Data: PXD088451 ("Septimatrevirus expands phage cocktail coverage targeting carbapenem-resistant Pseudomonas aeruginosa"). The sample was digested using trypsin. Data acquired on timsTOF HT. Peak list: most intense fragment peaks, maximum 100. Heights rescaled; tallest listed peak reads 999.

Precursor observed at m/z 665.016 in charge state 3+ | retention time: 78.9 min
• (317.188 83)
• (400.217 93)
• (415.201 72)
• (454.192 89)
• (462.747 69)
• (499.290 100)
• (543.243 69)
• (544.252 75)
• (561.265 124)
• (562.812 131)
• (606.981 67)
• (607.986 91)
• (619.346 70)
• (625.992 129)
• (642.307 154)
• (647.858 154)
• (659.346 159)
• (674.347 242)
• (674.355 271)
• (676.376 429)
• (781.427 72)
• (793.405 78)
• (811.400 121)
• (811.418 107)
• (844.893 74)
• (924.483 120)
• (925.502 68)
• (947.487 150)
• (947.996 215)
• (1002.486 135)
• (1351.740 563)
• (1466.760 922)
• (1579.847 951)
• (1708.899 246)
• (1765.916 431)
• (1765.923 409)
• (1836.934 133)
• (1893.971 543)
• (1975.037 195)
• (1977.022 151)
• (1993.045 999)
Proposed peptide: VGAGELDGGLSLIHLEDAAR
Confidence: firm, 99%
Other candidates: none in contention
Molecular formula: C85H141N25O30
Monoisotopic mass: 1992.0276 Da
Intensity explained: 78%
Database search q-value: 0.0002
What each peak is:
ion	m/z
y3	317.188
y5	561.265
y6	674.347
y7	811.400
y8	924.483
y8 2+	462.747
y10 2+	562.812
y11 2+	619.346
y12 2+	647.858
y13	1351.740
y13 2+	676.376
y14	1466.760
y15	1579.847
y16	1708.899
y17	1765.916
y18	1836.934
y19	1893.971
y19 2+	947.487
b7	642.307
b16 2+	781.427
y4-NH3	415.201
y5-H2O	543.243
y7-H2O	793.405
precursor-NH3 3+	659.346
precursor	1993.045
y19 2+ M+1	947.996